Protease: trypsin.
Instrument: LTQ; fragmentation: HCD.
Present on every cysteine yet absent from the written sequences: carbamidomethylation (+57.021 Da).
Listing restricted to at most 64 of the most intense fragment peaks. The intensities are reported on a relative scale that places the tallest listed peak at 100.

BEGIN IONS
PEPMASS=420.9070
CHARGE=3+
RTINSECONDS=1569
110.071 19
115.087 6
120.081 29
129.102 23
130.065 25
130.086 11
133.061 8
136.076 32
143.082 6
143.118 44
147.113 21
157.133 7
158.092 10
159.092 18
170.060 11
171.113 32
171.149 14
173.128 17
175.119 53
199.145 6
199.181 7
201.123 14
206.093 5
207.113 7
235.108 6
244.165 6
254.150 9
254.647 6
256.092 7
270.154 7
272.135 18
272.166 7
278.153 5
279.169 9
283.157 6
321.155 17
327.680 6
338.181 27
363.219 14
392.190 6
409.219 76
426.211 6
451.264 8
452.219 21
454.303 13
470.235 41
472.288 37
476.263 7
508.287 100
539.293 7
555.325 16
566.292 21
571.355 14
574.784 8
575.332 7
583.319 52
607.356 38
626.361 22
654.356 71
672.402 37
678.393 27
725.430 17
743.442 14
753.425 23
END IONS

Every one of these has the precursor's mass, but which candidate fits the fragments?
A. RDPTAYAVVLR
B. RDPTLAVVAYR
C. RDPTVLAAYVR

It's B: RDPTLAVVAYR. Compare the matched b and y ions: 3 for A, 13 for B and 6 for C.

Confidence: high, 99%
Labelled peaks: 508.287 y4, 409.219 y3, 654.356 b6, 175.119 y1, 583.319 b5, 143.118 internal-AV-CO, 470.235 b4, 607.356 y5, 136.076 immonium Y, 171.113 internal-AV, 338.181 y2, 678.393 y6, 753.425 b7, 626.361 a6, 566.292 b5-NH3, 272.135 b2, 725.430 a7, 321.155 y2-NH3, 555.325 a5, 171.149 internal-VV-CO, 158.092 y1-NH3, 207.113 internal-AY-CO, 392.190 y3-NH3, 254.647 y4^2, 199.145 internal-VV, 327.680 b6^2, 283.157 b5-H2O^2, 235.108 internal-AY